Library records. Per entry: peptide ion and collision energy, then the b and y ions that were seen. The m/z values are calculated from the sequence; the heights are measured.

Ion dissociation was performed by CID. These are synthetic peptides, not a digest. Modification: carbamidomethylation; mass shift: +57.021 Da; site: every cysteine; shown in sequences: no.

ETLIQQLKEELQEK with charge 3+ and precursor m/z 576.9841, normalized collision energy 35
x=231.098, int=10, ann=b2; x=259.153, int=7, ann=y4^2+; x=276.155, int=15, ann=y2; x=323.674, int=2, ann=y5^2+; x=344.182, int=3, ann=b3;
x=388.195, int=10, ann=y6^2+; x=404.214, int=37, ann=y3; x=452.243, int=122, ann=y7^2+; x=457.266, int=10, ann=b4; x=477.785, int=3, ann=b8^2+;
x=508.785, int=56, ann=y8^2+; x=517.298, int=78, ann=y4; x=542.306, int=1, ann=b9^2+; x=572.814, int=1, ann=y9^2+; x=585.324, int=1, ann=b5;
x=636.843, int=999, ann=y10^2+; x=646.341, int=41, ann=y5; x=663.369, int=3, ann=b11^2+; x=693.385, int=217, ann=y11^2+; x=749.927, int=125, ann=y12^2+;
x=775.383, int=99, ann=y6; x=791.920, int=4, ann=b13^2+; x=800.451, int=4, ann=y13^2+; x=826.467, int=2, ann=b7; x=903.478, int=2, ann=y7;
x=954.562, int=1, ann=b8; x=1016.562, int=1, ann=y8; x=1083.604, int=1, ann=b9; x=1144.621, int=1, ann=y9

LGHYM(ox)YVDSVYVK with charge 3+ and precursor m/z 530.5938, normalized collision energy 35
x=171.113, int=251, ann=b2; x=205.126, int=3, ann=y3^2+; x=236.121, int=4, ann=b4^2+; x=246.181, int=20, ann=y2; x=298.176, int=30, ann=y5^2+;
x=308.172, int=24, ann=b3; x=309.639, int=14, ann=b5^2+; x=355.690, int=30, ann=y6^2+; x=391.171, int=129, ann=b6^2+; x=405.224, int=20, ann=y7^2+;
x=409.245, int=453, ann=y3; x=440.705, int=447, ann=b7^2+; x=471.235, int=28, ann=b4; x=486.755, int=68, ann=y8^2+; x=498.218, int=171, ann=b8^2+;
x=508.313, int=114, ann=y4; x=541.734, int=33, ann=b9^2+; x=560.273, int=45, ann=y9^2+; x=591.268, int=27, ann=b10^2+; x=595.345, int=188, ann=y5;
x=618.270, int=129, ann=b5; x=641.805, int=83, ann=y10^2+; x=672.800, int=59, ann=b11^2+; x=710.334, int=999, ann=y11^2+; x=710.372, int=999, ann=y6;
x=722.334, int=77, ann=b12^2+; x=738.845, int=69, ann=y12^2+; x=781.334, int=150, ann=b6; x=809.440, int=60, ann=y7; x=880.402, int=38, ann=b7;
x=972.504, int=18, ann=y8; x=995.429, int=8, ann=b8; x=1082.461, int=5, ann=b9; x=1181.530, int=5, ann=b10; x=1344.593, int=1, ann=b11

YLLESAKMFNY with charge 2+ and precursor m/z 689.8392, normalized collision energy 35
x=277.155, int=608, ann=b2; x=296.124, int=406, ann=y2; x=387.186, int=3, ann=y6^2+; x=390.239, int=272, ann=b3; x=403.226, int=4, ann=b7^2+;
x=443.193, int=156, ann=y3; x=468.747, int=14, ann=b8^2+; x=495.223, int=6, ann=y8^2+; x=519.281, int=384, ann=b4; x=551.766, int=291, ann=y9^2+;
x=574.233, int=175, ann=y4; x=599.302, int=696, ann=b10^2+; x=606.313, int=149, ann=b5; x=608.308, int=68, ann=y10^2+; x=677.350, int=218, ann=b6;
x=702.328, int=457, ann=y5; x=773.365, int=407, ann=y6; x=805.445, int=176, ann=b7; x=860.397, int=896, ann=y7; x=936.486, int=350, ann=b8;
x=989.440, int=720, ann=y8; x=1083.554, int=999, ann=b9; x=1102.524, int=993, ann=y9; x=1197.597, int=277, ann=b10; x=1215.608, int=48, ann=y10

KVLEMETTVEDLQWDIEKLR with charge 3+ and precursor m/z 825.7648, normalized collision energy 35
x=235.652, int=3, ann=b4^2+; x=273.174, int=6, ann=y4^2+; x=288.203, int=68, ann=y2; x=301.173, int=8, ann=b5^2+; x=329.716, int=13, ann=y5^2+;
x=341.255, int=23, ann=b3; x=365.694, int=12, ann=b6^2+; x=387.229, int=27, ann=y6^2+; x=416.218, int=97, ann=b7^2+; x=416.298, int=97, ann=y3;
x=470.297, int=49, ann=b4; x=480.269, int=42, ann=y7^2+; x=516.276, int=21, ann=b9^2+; x=544.298, int=57, ann=y8^2+; x=545.341, int=71, ann=y4;
x=600.840, int=130, ann=y9^2+; x=601.338, int=71, ann=b5; x=638.310, int=67, ann=b11^2+; x=658.354, int=256, ann=y10^2+; x=658.425, int=256, ann=y5;
x=694.853, int=63, ann=b12^2+; x=722.875, int=92, ann=y11^2+; x=730.380, int=227, ann=b6; x=758.882, int=72, ann=b13^2+; x=772.409, int=180, ann=y12^2+;
x=773.452, int=254, ann=y6; x=831.428, int=36, ann=b7; x=873.457, int=186, ann=y14^2+; x=909.435, int=104, ann=b15^2+; x=932.476, int=68, ann=b8;
x=937.978, int=216, ann=y15^2+; x=959.531, int=344, ann=y7; x=1003.499, int=383, ann=y16^2+; x=1030.498, int=67, ann=b17^2+; x=1031.544, int=94, ann=b9;
x=1068.020, int=197, ann=y17^2+; x=1087.589, int=167, ann=y8; x=1094.546, int=38, ann=b18^2+; x=1124.562, int=999, ann=y18^2+; x=1151.088, int=64, ann=b19^2+;
x=1160.587, int=57, ann=b10; x=1174.096, int=600, ann=y19^2+; x=1200.674, int=87, ann=y9; x=1275.614, int=128, ann=b11; x=1315.700, int=73, ann=y10;
x=1388.698, int=52, ann=b12; x=1444.743, int=49, ann=y11; x=1516.756, int=30, ann=b13; x=1543.812, int=13, ann=y12; x=1644.859, int=3, ann=y13;
x=1702.836, int=5, ann=b14; x=1745.907, int=4, ann=y14; x=1817.863, int=5, ann=b15; x=1930.947, int=4, ann=b16

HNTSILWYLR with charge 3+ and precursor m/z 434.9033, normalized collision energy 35
x=126.558, int=1, ann=b2^2+; x=175.119, int=49, ann=y1; x=177.082, int=1, ann=b3^2+; x=220.598, int=5, ann=b4^2+; x=226.137, int=29, ann=y3^2+;
x=252.109, int=5, ann=b2; x=277.140, int=257, ann=b5^2+; x=288.203, int=170, ann=y2; x=319.176, int=754, ann=y4^2+; x=333.682, int=815, ann=b6^2+;
x=353.157, int=11, ann=b3; x=375.719, int=828, ann=y5^2+; x=426.722, int=592, ann=b7^2+; x=440.189, int=66, ann=b4; x=451.266, int=643, ann=y3;
x=526.300, int=3, ann=y8^2+; x=553.273, int=999, ann=b5; x=564.795, int=66, ann=b9^2+; x=583.322, int=5, ann=y9^2+; x=637.346, int=986, ann=y4;
x=666.357, int=568, ann=b6; x=750.430, int=117, ann=y5; x=852.436, int=41, ann=b7; x=1015.500, int=5, ann=b8

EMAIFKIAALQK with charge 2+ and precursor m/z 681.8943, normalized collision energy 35
x=261.090, int=67, ann=b2; x=275.171, int=45, ann=y2; x=322.211, int=2, ann=y6^2+; x=332.127, int=177, ann=b3; x=386.258, int=23, ann=y7^2+;
x=388.255, int=73, ann=y3; x=417.233, int=61, ann=b7^2+; x=445.212, int=68, ann=b4; x=452.752, int=2, ann=b8^2+; x=459.293, int=263, ann=y4;
x=459.792, int=263, ann=y8^2+; x=488.270, int=8, ann=b9^2+; x=516.334, int=144, ann=y9^2+; x=530.330, int=276, ann=y5; x=551.853, int=405, ann=y10^2+;
x=592.280, int=56, ann=b5; x=608.842, int=19, ann=b11^2+; x=617.373, int=211, ann=y11^2+; x=643.414, int=405, ann=y6; x=720.375, int=34, ann=b6;
x=771.509, int=434, ann=y7; x=833.459, int=129, ann=b7; x=904.496, int=135, ann=b8; x=918.577, int=999, ann=y8; x=975.533, int=85, ann=b9;
x=1031.661, int=193, ann=y9; x=1088.617, int=144, ann=b10; x=1102.698, int=157, ann=y10; x=1216.676, int=112, ann=b11; x=1233.739, int=4, ann=y11

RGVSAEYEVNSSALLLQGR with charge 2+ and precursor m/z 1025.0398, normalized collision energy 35
x=313.198, int=20, ann=b3; x=360.199, int=30, ann=y3; x=400.230, int=27, ann=b4; x=471.267, int=75, ann=b5; x=473.283, int=96, ann=y4;
x=496.246, int=35, ann=b9^2+; x=553.267, int=62, ann=b10^2+; x=579.336, int=51, ann=y11^2+; x=586.367, int=83, ann=y5; x=596.783, int=45, ann=b11^2+;
x=600.310, int=273, ann=b6; x=640.299, int=24, ann=b12^2+; x=675.818, int=35, ann=b13^2+; x=699.451, int=89, ann=y6; x=725.388, int=36, ann=y13^2+;
x=732.360, int=54, ann=b14^2+; x=763.373, int=135, ann=b7; x=770.488, int=84, ann=y7; x=789.910, int=999, ann=y14^2+; x=825.428, int=56, ann=y15^2+;
x=857.520, int=194, ann=y8; x=868.944, int=45, ann=y16^2+; x=892.416, int=530, ann=b8; x=909.473, int=87, ann=b17^2+; x=918.479, int=133, ann=y17^2+;
x=937.984, int=68, ann=b18^2+; x=944.552, int=135, ann=y9; x=991.484, int=382, ann=b9; x=1058.595, int=196, ann=y10; x=1105.527, int=100, ann=b10;
x=1157.664, int=566, ann=y11; x=1192.559, int=49, ann=b11; x=1279.591, int=84, ann=b12; x=1286.706, int=141, ann=y12; x=1350.628, int=139, ann=b13;
x=1449.770, int=656, ann=y13; x=1463.713, int=282, ann=b14; x=1576.797, int=293, ann=b15; x=1578.812, int=489, ann=y14; x=1649.849, int=119, ann=y15;
x=1689.881, int=213, ann=b16; x=1736.881, int=68, ann=y16; x=1817.939, int=54, ann=b17; x=1835.950, int=31, ann=y17; x=1874.961, int=176, ann=b18;
x=1892.971, int=113, ann=y18

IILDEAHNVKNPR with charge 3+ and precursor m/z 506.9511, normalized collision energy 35
x=175.119, int=2, ann=y1; x=227.175, int=72, ann=b2; x=257.658, int=1, ann=y4^2+; x=272.172, int=4, ann=y2; x=307.193, int=1, ann=y5^2+;
x=340.259, int=6, ann=b3; x=364.214, int=8, ann=y6^2+; x=386.215, int=5, ann=y3; x=396.716, int=1, ann=b7^2+; x=432.744, int=10, ann=y7^2+;
x=453.738, int=1, ann=b8^2+; x=455.286, int=5, ann=b4; x=468.262, int=16, ann=y8^2+; x=503.272, int=1, ann=b9^2+; x=514.310, int=3, ann=y4;
x=532.783, int=31, ann=y9^2+; x=567.319, int=3, ann=b10^2+; x=584.329, int=2, ann=b5; x=590.297, int=110, ann=y10^2+; x=613.378, int=4, ann=y5;
x=624.341, int=2, ann=b11^2+; x=646.839, int=999, ann=y11^2+; x=655.366, int=1, ann=b6; x=703.381, int=42, ann=y12^2+; x=727.421, int=3, ann=y6;
x=792.425, int=3, ann=b7; x=864.480, int=1, ann=y7; x=906.468, int=1, ann=b8; x=1005.536, int=1, ann=b9

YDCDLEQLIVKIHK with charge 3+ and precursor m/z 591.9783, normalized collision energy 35
x=199.132, int=2, ann=y3^2+; x=263.179, int=2, ann=y4^2+; x=279.098, int=127, ann=b2; x=284.172, int=9, ann=y2; x=312.713, int=4, ann=y5^2+;
x=369.255, int=15, ann=y6^2+; x=397.256, int=16, ann=y3; x=425.797, int=8, ann=y7^2+; x=439.128, int=62, ann=b3; x=489.827, int=36, ann=y8^2+;
x=525.351, int=30, ann=y4; x=554.155, int=88, ann=b4; x=554.348, int=88, ann=y9^2+; x=610.890, int=110, ann=y10^2+; x=624.419, int=53, ann=y5;
x=667.239, int=23, ann=b5; x=668.403, int=216, ann=y11^2+; x=689.340, int=2, ann=b11^2+; x=737.503, int=34, ann=y6; x=745.882, int=3, ann=b12^2+;
x=748.419, int=999, ann=y12^2+; x=796.282, int=14, ann=b6; x=805.932, int=408, ann=y13^2+; x=814.411, int=77, ann=b13^2+; x=850.587, int=16, ann=y7;
x=924.340, int=42, ann=b7; x=978.646, int=4, ann=y8; x=1037.424, int=25, ann=b8; x=1107.688, int=2, ann=y9; x=1150.509, int=7, ann=b9;
x=1220.772, int=1, ann=y10; x=1249.577, int=6, ann=b10; x=1490.756, int=2, ann=b12